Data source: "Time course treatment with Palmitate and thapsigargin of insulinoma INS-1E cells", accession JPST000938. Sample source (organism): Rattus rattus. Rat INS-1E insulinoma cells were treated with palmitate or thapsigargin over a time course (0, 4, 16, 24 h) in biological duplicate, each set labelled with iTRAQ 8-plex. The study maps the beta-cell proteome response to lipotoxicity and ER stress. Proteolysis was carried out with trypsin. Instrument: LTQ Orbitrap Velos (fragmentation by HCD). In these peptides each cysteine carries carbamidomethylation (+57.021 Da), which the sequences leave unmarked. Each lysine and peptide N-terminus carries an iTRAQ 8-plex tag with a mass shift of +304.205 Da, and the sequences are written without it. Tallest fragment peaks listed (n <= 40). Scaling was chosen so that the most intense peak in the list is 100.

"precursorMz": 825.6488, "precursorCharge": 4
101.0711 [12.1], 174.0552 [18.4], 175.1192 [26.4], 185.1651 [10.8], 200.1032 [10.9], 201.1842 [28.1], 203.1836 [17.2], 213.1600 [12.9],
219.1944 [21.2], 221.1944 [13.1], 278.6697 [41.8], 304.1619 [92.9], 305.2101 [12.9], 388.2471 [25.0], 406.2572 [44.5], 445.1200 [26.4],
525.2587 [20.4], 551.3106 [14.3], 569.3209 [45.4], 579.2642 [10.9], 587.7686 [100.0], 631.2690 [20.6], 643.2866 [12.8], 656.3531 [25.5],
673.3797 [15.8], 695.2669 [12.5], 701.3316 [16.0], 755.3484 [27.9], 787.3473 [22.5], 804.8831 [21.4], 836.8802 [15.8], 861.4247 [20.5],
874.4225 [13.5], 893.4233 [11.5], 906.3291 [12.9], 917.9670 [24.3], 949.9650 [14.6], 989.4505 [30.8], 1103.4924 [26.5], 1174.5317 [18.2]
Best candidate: TYSW[Dioxidation]DNAQVLLVGNKCDM[Oxidation]EDER
Posterior probability: 0.90
Theoretical neutral mass: 3298.5696 Da
Precursor error: -1.1 ppm
Intensity explained: 62%
Bonds covered: 14 of 21
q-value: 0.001
Source protein: Ras-related protein Rab-3A (Rab3a, P63012)
Residues whose order the peaks leave open: Q8-V9, G13-D17, M18-D20
Peaks accounted for:
- 175.1192: y1
- 304.1619: y2
- 695.2669: y5
- 787.3473: y10++
- 836.8802: y11++
- 893.4233: y12++
- 949.9650: y13++
- 406.2572: b1
- 569.3209: b2
- 656.3531: b3
- 874.4225: b4
- 989.4505: b5
- 1103.4924: b6
- 1174.5317: b7
- 631.2690: y5-CH4SO
- 906.3291: y7-CH4SO
- 755.3484: y10-CH4SO++
- 804.8831: y11-CH4SO++
- 861.4247: y12-CH4SO++
- 917.9670: y13-CH4SO++
- 551.3106: b2-H2O
- 185.1651: int VL-CO
- 200.1032: int AQ
- 213.1600: int VL
- 101.0711: imm Q
- 305.2101: tag ion